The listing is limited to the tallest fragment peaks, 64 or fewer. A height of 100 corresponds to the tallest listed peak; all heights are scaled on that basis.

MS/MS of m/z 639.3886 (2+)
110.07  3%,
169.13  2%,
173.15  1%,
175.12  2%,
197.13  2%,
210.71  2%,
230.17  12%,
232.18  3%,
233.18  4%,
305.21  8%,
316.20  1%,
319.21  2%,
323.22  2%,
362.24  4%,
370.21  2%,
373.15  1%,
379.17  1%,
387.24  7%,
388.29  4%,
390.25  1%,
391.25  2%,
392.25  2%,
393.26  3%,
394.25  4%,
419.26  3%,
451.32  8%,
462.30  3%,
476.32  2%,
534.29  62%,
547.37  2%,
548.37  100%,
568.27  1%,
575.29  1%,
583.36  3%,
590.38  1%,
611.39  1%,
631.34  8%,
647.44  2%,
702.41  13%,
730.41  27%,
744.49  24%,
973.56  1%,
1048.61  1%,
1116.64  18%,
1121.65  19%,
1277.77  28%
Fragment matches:
ion	m/z
y1 +K[TMTpro]	451.32
y2 +P	548.37
y3 +V	647.44
y4 +P	744.49
b1 +[TMTpro]-G	362.24
b2 +G	419.26
b3 +D	534.29
b4 +P	631.34
b5 +V	730.41
a5	702.41
precursor	1277.77
PV-CO internal	169.13
PV internal	197.13
tag ion	305.21
ID: [TMTpro]-GGDPVPK[TMTpro]
Confidence in the match: 99%
Chemical formula: C45[13C]14H98N10[15N]4O16
Calculated mass: 1276.7636 Da
Intensity explained: 71%
Protein: Filamin-C (FLNC, Q14315)
Residues: 947-953
Protein's organism: Homo sapiens
Specificity: one end was not made by the enzyme
Residues the ladder does not order: none

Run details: The specimen is from Homo sapiens. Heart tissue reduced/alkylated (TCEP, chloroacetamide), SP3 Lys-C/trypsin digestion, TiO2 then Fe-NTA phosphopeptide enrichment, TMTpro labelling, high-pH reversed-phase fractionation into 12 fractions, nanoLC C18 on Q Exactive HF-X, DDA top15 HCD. Proteins were subjected to digestion with trypsin. Data acquired on Q Exactive HF-X. The software merged each recognised isotope cluster into one peak at charge 1.